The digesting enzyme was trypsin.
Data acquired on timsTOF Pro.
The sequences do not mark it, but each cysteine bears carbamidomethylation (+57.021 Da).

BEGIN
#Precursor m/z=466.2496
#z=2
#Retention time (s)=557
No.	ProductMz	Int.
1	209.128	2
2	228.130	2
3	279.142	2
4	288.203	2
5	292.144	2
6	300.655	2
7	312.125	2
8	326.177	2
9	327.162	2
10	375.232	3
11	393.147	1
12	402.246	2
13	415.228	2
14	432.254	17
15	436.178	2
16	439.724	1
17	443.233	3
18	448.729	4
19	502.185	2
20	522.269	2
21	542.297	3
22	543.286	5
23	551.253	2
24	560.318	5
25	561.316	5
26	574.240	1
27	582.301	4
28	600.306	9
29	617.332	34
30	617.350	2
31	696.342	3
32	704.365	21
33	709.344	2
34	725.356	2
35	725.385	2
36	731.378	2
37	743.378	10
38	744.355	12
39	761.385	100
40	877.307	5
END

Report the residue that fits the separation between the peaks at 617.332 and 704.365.
The gap amounts to 87.033; the matching residue is serine (S) at residue mass 87.032.

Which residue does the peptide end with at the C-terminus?
Arginine (R)

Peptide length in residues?
Peptide length = 10 residues.

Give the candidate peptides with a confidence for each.
1. GLGSGQGSIR	99%

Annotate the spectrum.
228.130	b3
288.203	y2
300.655	y6-17(2+)
375.232	y3
415.228	y4-17
432.254	y4
542.297	y5-18
543.286	y5-17
560.318	y5
600.306	y6-17
617.332	y6
704.365	y7
743.378	y8-18
744.355	y8-17
761.385	y8

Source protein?
Hyphally regulated cell wall protein 1-like isoform X14 (LOC113070964, A0A6P6MVW5, Carassius auratus), residues 225 to 234.

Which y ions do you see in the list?
y2, y3, y4, y5, y6, y7 and y8.

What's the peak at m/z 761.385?
The peak at m/z 761.385 is the ion y8, which here means the last 8 residues (GSGQGSIR), charge 1+.

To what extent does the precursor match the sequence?
The error is -3.9 ppm, given a calculated m/z of 466.2514.